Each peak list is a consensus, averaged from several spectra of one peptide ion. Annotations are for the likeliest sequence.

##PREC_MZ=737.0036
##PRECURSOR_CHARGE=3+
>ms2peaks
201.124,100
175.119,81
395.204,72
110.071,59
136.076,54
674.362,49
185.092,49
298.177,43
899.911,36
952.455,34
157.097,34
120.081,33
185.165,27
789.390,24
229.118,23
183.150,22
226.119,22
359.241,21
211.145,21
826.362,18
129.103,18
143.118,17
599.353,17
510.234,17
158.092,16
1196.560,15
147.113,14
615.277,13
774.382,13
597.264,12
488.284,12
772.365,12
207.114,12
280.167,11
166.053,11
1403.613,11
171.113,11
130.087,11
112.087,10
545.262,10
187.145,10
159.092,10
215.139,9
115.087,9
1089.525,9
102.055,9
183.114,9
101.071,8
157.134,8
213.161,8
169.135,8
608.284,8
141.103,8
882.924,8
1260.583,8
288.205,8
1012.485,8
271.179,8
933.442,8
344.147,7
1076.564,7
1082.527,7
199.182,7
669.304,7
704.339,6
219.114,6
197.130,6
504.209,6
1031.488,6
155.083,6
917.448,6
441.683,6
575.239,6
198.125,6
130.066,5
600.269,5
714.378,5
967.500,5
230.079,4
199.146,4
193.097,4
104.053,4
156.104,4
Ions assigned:
175.12 → y1 +R
288.21 → y2 +L
359.24 → y3 +A
488.28 → y4 +E
674.36 → y5 +W
789.39 → y6 +D
395.20 → y6 2+
952.46 → y7 +Y
1089.53 → y8 +H
545.26 → y8 2+
826.36 → y13 2+
882.92 → y14 2+ +I
933.44 → y15 2+ +T
229.12 → b2 +DL
344.15 → b3 +D
158.09 → y1-NH3
271.18 → y2-NH3
772.37 → y6-NH3
1403.61 → b12-NH3
201.12 → a2
183.15 → int PL-CO
187.15 → int TI-CO
197.13 → int TI-H2O
211.15 → int PL
215.14 → int TI
102.06 → immonium E
110.07 → immonium H
112.09 → immonium R-NH3
136.08 → immonium Y
159.09 → immonium W
Peptide call: DLDTIANEPLHYDWEALR plus a potassium ion in place of a proton (+37.956 Da), site not determined (99%)
Source protein: Ribonucleoside-diphosphate reductase 1 subunit alpha (nrdA, P00452)
Position in protein: 586-603

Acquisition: Derived from Escherichia coli. Fragmentation by HCD.